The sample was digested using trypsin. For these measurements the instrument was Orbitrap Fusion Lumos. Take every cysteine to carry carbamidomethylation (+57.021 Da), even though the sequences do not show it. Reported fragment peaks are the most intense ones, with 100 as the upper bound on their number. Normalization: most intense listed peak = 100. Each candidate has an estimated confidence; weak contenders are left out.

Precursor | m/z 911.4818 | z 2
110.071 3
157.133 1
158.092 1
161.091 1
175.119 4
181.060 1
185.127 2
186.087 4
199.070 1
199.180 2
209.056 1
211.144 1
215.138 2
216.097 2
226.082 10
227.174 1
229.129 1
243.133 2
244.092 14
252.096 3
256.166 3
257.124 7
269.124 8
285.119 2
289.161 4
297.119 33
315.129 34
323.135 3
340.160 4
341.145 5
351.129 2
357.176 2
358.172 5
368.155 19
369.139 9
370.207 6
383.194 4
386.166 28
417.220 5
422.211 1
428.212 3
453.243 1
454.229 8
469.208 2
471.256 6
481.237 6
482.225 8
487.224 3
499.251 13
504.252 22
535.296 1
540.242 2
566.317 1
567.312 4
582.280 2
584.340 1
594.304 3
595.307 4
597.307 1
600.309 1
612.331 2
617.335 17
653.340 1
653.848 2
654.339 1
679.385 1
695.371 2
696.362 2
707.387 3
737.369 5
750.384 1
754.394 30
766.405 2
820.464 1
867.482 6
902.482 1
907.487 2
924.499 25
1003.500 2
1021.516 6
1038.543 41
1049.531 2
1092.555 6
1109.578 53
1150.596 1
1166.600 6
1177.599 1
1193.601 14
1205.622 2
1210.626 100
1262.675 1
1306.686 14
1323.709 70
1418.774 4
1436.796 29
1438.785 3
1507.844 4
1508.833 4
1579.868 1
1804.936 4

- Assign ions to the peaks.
  110.071 -> imm. H | 157.133 -> internal-AL-CO | 158.092 -> y1-NH3+ | 175.119 -> y1+ | 185.127 -> internal-AL | 186.087 -> internal-NA | 199.180 -> internal-LL-CO | 215.138 -> internal-LT | 216.097 -> a2+ | 226.082 -> b2-H2O+ | 227.174 -> internal-LL | 244.092 -> b2+ | 256.166 -> internal-AAL | 257.124 -> internal-NAA | 289.161 -> y2+ | 297.119 -> b3-H2O+ | 315.129 -> b3+ | 358.172 -> a4+ | 368.155 -> b4-H2O+ | 369.139 -> b4-NH3+ | 370.207 -> internal-NAAL | 386.166 -> b4+ | 417.220 -> y3+ | 422.211 -> internal-NGLH | 471.256 -> a5+ | 481.237 -> b5-H2O+ | 482.225 -> b5-NH3+ | 487.224 -> y4-NH3+ | 499.251 -> b5+ | 504.252 -> y4+ | 584.340 -> a6+ | 595.307 -> b6-NH3+ | 597.307 -> y11-NH3++ | 600.309 -> y5-NH3+ | 612.331 -> b6+ | 617.335 -> y5+ | 653.848 -> y12-NH3++ | 695.371 -> b7-H2O+ | 737.369 -> y6-NH3+ | 754.394 -> y6+ | 766.405 -> b8-H2O+ | 867.482 -> y7+ | 902.482 -> prec-H2O++ | 924.499 -> y8+ | 1021.516 -> y9-NH3+ | 1038.543 -> y9+ | 1092.555 -> y10-NH3+ | 1109.578 -> y10+ | 1193.601 -> y11-NH3+ | 1205.622 -> b12+ | 1210.626 -> y11+ | 1306.686 -> y12-NH3+ | 1323.709 -> y12+ | 1418.774 -> y13-H2O+ | 1436.796 -> y13+ | 1507.844 -> y14+

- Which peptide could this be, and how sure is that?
  ENAALLTANGLHLSQNR 99%

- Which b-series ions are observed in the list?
  b2, b3, b4, b5, b6 and b12.

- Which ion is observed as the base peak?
  That's y11+ at m/z 1210.626, in other words the last 11 residues (TANGLHLSQNR), charge 1+.